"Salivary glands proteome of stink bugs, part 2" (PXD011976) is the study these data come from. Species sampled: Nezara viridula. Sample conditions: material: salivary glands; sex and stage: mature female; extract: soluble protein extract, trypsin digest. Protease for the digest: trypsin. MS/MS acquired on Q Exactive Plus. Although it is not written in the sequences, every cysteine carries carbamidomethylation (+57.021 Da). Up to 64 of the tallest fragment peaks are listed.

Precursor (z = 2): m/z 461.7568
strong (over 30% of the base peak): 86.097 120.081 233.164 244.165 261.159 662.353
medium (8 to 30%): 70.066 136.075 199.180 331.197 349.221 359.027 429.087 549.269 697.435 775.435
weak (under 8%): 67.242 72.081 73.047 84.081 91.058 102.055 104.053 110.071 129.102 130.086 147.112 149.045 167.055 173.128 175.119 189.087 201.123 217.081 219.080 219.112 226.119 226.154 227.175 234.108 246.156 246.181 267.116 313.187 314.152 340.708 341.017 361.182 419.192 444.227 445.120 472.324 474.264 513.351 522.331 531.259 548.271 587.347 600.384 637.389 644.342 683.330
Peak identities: y1 at 147.112 | y2 at 244.165 | y3 at 331.197 | y5 at 549.269 | y6 at 662.353 | y7 at 775.435 | b2 at 261.159 | y1-18 at 129.102 | y1-17 at 130.086 | y2-18 at 226.154 | y3-18 at 313.187 | y4-18 at 444.227 | y5-18 at 531.259 | y6-18 at 644.342 | a2 at 233.164 | internal LS-28 at 173.128 | internal LL-28 at 199.180 | internal LS at 201.123 | internal SM at 219.080 | internal LL at 227.175 | internal LSMS at 419.192 | immonium P at 70.066 | immonium K-17 at 84.081 | immonium L/I at 86.097 | immonium M at 104.053 | immonium F at 120.081
Best candidate: FLLSMSPK - confident
Mods: none
Matched intensity: 80%
Cleavages seen: 6 of 7
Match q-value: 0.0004
Source protein: proton-translocating NAD(P)(+) transhydrogenase (NEZAVI_LOCUS11544, A0A9P0HIM6)
Protein's organism: Nezara viridula
Residues the ladder does not order: S4-M5